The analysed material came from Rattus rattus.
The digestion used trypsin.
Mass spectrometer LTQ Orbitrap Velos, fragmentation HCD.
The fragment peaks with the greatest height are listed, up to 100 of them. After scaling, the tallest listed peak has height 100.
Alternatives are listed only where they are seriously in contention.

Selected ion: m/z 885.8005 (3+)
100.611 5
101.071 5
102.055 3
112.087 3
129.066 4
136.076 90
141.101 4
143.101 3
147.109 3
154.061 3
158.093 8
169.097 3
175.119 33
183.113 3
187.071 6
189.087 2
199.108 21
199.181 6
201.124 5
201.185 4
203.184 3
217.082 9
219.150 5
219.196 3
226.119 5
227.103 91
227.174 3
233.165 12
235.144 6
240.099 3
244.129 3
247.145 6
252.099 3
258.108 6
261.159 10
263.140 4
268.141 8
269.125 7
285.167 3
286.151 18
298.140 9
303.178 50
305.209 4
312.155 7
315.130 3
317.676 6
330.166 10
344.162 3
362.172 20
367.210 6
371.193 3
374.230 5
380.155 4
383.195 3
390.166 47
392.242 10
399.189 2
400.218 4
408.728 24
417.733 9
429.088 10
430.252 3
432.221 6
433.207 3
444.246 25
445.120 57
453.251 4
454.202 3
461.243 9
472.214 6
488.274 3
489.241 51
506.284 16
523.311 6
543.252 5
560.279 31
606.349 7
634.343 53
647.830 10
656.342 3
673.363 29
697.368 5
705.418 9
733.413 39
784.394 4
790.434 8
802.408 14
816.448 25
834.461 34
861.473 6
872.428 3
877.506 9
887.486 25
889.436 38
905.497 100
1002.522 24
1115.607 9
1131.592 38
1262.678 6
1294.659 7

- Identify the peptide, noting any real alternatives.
  1. [iTRAQ8plex]-SNQVTAPEYVFLISELAGEQR (near certain)

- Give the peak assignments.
  175.119 is y1 | 303.178 is y2 | 432.221 is y3 | 489.241 is y4 | 560.279 is y5 | 673.363 is y6 | 802.408 is y7 | 889.436 is y8 | 1115.607 is y10 | 1262.678 is y11 | 392.242 is b1 | 506.284 is b2 | 634.343 is b3 | 733.413 is b4 | 834.461 is b5 | 905.497 is b6 | 1131.592 is b8 | 1294.659 is b9 | 158.093 is y1-NH3 | 285.167 is y2-H2O | 286.151 is y2-NH3 | 472.214 is y4-NH3 | 543.252 is y5-NH3 | 656.342 is y6-NH3 | 784.394 is y7-H2O | 488.274 is b2-H2O | 816.448 is b5-H2O | 887.486 is b6-H2O | 606.349 is a3 | 705.418 is a4 | 877.506 is a6 | 129.066 is int AG | 141.101 is int AP-CO | 169.097 is int AP | 183.113 is int VT-H2O | 187.071 is int GE | 189.087 is int SE-CO | 199.108 is int PE-CO | 199.181 is int LI-CO | 201.124 is int VT | 217.082 is int SE | 219.150 is int VF-CO | 227.103 is int PE | 227.174 is int LI | 233.165 is int FL-CO | 235.144 is int YV-CO | 240.099 is int EQ-H2O | 247.145 is int VF | 258.108 is int EQ | 261.159 is int FL | 263.140 is int YV | 298.140 is int APE | 312.155 is int ISE-H2O | 315.130 is int GEQ | 330.166 is int ISE | 371.193 is int ELAG | 390.166 is int PEY | 399.189 is int TAPE | 400.218 is int QVTA | 101.071 is imm. Q | 102.055 is imm. E | 112.087 is imm. R-NH3 | 136.076 is imm. Y | 305.209 is cleaved tag

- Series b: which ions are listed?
  b1, b2, b3, b4, b5, b6, b8 and b9.

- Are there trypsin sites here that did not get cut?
  Zero.